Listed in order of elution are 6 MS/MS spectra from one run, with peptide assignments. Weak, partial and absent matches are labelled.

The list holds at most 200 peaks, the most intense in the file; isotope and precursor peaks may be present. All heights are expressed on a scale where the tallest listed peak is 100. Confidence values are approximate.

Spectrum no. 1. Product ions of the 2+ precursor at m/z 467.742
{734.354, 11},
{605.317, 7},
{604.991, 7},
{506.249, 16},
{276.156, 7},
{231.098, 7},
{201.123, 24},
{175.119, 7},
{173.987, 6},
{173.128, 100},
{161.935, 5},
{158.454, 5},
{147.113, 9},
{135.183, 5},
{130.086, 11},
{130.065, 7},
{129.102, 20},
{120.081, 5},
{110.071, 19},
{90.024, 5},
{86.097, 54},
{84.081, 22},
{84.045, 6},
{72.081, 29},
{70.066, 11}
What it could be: {"SLEVSE(+14.02)EK": 0.85}
Share of listed intensity explained: 79%; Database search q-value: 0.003; Neutral mass: 933.469 Da
Peak identities:
- 173.128: a_2
- 86.097: immonium L/I
- 72.081: immonium V
- 201.123: b_2
- 84.081: immonium K-NH3
- 129.102: y_1-H2O
- 506.249: y_4
- 734.354: y_6
- 130.086: y_1-NH3
- 147.113: y_1
- 605.317: y_5
- 276.156: y_2
- 231.098: int. SE(+14.02)
- 84.045: immonium E-H2O

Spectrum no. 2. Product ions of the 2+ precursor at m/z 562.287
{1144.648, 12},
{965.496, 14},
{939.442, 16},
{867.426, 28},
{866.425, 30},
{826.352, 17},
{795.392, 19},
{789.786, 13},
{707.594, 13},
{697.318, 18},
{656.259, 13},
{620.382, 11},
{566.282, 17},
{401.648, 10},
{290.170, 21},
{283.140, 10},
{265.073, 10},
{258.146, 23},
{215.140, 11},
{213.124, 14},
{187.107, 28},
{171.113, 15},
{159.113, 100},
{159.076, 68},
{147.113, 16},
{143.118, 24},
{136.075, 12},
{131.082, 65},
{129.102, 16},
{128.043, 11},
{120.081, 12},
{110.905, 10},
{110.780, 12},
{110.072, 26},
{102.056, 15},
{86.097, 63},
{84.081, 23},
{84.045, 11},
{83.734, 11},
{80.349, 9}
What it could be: {"SAVATQFEE(+14.02)K": 0.85}
Share of listed intensity explained: 44%; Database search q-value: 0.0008; Source protein: Uncharacterized protein LOC103508016 (LOC103508016, A0A1S3CZ45); Protein's organism: Diaphorina citri; Neutral mass: 1122.559 Da
Peak identities:
- 159.076: b_2
- 131.082: a_2
- 866.425: y_7
- 867.426: y_7 13C
- 258.146: b_3
- 84.081: immonium K-NH3
- 290.170: y_2
- 795.392: y_6
- 566.282: y_4
- 129.102: y_1-H2O
- 147.113: y_1
- 102.056: immonium E
- 965.496: y_8
- 120.081: immonium F
- 84.045: immonium E-H2O

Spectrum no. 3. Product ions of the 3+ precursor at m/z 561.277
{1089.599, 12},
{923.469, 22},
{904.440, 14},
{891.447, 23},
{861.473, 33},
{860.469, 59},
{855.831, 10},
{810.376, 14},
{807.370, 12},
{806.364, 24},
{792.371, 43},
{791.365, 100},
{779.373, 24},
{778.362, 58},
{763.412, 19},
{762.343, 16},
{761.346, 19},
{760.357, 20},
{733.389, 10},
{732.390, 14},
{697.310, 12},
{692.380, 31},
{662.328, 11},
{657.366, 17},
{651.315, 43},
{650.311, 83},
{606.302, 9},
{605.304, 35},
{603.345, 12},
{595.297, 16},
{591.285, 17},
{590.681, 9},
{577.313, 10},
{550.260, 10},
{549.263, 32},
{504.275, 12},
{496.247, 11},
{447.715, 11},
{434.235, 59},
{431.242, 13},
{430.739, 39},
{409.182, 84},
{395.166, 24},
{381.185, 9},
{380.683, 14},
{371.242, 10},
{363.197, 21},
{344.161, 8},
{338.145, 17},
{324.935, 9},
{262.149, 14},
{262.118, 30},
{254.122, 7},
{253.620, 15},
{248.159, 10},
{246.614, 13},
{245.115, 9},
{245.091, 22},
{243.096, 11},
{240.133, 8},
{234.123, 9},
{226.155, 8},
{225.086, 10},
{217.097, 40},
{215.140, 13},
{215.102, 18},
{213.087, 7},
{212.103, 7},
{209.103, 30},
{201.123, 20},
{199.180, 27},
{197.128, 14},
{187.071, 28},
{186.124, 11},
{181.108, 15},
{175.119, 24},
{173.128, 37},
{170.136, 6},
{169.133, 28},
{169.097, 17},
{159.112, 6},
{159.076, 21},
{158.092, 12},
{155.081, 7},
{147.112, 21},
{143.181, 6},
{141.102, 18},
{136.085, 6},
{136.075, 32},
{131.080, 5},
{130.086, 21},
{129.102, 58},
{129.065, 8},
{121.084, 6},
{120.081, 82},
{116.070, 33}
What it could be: no peptide assigned
Neutral mass: 1680.809 Da

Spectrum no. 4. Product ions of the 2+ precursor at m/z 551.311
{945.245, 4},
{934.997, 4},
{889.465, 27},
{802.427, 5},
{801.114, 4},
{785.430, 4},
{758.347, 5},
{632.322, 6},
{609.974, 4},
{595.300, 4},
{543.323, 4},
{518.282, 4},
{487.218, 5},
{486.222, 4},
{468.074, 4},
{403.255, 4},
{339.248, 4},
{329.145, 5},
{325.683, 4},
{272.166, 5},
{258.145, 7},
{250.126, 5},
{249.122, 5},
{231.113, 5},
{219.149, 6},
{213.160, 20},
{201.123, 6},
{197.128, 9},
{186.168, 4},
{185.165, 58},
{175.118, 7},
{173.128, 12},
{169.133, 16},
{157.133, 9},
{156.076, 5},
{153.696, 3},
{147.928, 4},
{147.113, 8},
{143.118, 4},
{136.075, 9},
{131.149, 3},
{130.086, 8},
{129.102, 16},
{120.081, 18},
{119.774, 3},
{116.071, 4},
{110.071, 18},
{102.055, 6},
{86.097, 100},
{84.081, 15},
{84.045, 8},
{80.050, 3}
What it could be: {"LVSAVNDIE(+14.02)K": 0.80}
Neutral mass: 1100.607 Da
Peak identities:
- 86.097: immonium L/I
- 185.165: a_2
- 889.465: y_8
- 213.160: b_2
- 129.102: y_1-H2O
- 84.081: immonium K-NH3
- 130.086: y_1-NH3
- 147.113: y_1
- 258.145: int. VSA
- 632.322: y_5
- 802.427: y_7
- 329.145: int. VND
- 518.282: y_4
- 186.168: a_2 13C
- 403.255: y_3
- 486.222: int. NDIE(+14.02)

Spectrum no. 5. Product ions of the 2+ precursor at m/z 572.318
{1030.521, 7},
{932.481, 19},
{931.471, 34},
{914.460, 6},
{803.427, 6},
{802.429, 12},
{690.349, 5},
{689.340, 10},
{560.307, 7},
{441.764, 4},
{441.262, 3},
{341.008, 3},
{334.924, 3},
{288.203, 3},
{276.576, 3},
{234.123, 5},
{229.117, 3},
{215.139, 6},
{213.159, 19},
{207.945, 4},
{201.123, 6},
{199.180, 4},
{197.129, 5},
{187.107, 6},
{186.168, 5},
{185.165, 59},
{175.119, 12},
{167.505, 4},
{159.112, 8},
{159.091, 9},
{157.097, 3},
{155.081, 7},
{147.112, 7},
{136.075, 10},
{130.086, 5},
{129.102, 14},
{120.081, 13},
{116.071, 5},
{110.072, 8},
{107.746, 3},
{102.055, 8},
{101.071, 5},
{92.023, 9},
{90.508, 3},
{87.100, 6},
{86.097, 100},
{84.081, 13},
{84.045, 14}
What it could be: {"IVELEE(+14.02)ELR": 0.45, "IVELEEE(+14.02)LR": 0.45}
Source protein: Eukaryotic translation initiation factor 5B isoform X1 (LOC103506877, A0A3Q0IMY8); Protein's organism: Diaphorina citri; Neutral mass: 1142.621 Da
Peak identities, assuming the first:
- 86.097: immonium L/I
- 185.165: a_2
- 931.471: y_7
- 932.481: y_7 13C
- 213.159: b_2
- 84.045: immonium E-H2O
- 802.429: y_6
- 175.119: y_1
- 689.340: y_5
- 102.055: immonium E
- 560.307: y_4
- 201.123: int. VE-CO
- 87.100: immonium L/I 13C
- 803.427: y_6 13C
- 186.168: a_2 13C
- 690.349: y_5 13C
- 229.117: int. VE
- 288.203: y_2

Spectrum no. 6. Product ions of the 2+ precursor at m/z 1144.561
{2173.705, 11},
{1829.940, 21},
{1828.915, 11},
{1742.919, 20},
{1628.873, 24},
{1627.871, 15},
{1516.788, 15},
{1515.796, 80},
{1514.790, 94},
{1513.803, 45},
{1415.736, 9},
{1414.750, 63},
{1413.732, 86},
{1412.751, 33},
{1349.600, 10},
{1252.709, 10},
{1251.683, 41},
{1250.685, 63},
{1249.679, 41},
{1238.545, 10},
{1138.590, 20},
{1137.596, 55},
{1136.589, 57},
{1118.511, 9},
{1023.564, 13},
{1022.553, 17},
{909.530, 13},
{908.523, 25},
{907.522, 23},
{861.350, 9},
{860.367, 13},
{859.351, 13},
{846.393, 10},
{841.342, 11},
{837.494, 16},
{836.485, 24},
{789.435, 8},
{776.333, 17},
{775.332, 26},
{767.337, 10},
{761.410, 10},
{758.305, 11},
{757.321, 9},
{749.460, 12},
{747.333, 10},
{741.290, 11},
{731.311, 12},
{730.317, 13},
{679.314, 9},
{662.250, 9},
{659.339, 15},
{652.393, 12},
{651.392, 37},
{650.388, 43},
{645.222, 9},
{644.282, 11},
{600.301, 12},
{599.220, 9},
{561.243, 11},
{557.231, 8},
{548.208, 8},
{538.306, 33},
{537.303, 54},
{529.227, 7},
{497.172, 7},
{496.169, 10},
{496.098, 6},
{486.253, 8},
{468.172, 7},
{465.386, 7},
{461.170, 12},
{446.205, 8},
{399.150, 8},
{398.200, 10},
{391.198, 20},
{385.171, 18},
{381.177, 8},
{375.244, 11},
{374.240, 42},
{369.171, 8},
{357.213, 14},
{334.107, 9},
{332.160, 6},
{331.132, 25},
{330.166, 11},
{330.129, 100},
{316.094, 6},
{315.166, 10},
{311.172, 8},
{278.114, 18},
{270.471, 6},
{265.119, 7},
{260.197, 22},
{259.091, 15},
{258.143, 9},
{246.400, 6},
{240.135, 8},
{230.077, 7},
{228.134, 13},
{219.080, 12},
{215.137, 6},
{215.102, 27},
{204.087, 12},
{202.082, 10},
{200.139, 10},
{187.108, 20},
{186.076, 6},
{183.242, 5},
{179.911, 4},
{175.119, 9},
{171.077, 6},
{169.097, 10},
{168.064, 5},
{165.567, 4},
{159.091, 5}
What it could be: {"AE(+14.02)DMSNLTYLNDASVLYNLK": 0.85}
Share of listed intensity explained: 58%; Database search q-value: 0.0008; Source protein: Myosin heavy chain, muscle-like isoform X2 (LOC103524328, A0A3Q0JLG5); Protein's organism: Diaphorina citri; Neutral mass: 2287.107 Da
Peak identities:
- 330.129: b_3
- 1250.685: y_11 13C
- 1136.589: y_10
- 1137.596: y_10 13C
- 537.303: y_4
- 1513.803: y_13
- 650.388: y_5
- 374.240: y_3
- 1249.679: y_11
- 1251.683: y_11 13C2
- 651.392: y_5 13C
- 1412.751: y_12
- 538.306: y_4 13C
- 215.102: b_2
- 775.332: b_7
- 331.132: b_3 13C
- 908.523: y_8 13C
- 836.485: y_7
- 907.522: y_8
- 260.197: y_2
- 391.198: int. YLN
- 187.108: a_2
- 1138.590: y_10 13C2
- 278.114: int. YN
- 1022.553: y_9
- 776.333: b_7 13C
- 837.494: y_7 13C
- 259.091: int. E(+14.02)D
- 357.213: y_3-NH3
- 1023.564: y_9 13C
- 909.530: y_8 13C2
- 228.134: int. NL
- 859.351: b_8-NH3
- 749.460: y_6
- 461.170: b_4
- 652.393: y_5 13C2
- 219.080: int. MS
- 758.305: b_7-NH3
- 375.244: y_3 13C
- 315.166: int. SNL
- 202.082: int. SN
- 200.139: int. NL-CO
- 747.333: a_7
- 258.143: int. ASV
- 334.107: int. DMS
- 757.321: b_7-H2O
- 645.222: b_6-NH3
- 662.250: b_6
- 446.205: int. MSNL
- 240.135: int. ASV-H2O
- 548.208: b_5
- 265.119: int. TY
- 230.077: int. ND
- 316.094: int. DMS-H2O
- 215.137: int. LT

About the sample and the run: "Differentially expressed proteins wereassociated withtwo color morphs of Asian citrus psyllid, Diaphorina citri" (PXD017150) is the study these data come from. This one is from Diaphorina citri. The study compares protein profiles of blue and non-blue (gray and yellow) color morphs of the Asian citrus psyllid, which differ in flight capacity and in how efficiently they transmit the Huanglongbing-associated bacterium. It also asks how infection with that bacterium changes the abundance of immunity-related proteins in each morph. Digestion enzyme: trypsin. Tandem mass spectra were obtained on Q Exactive.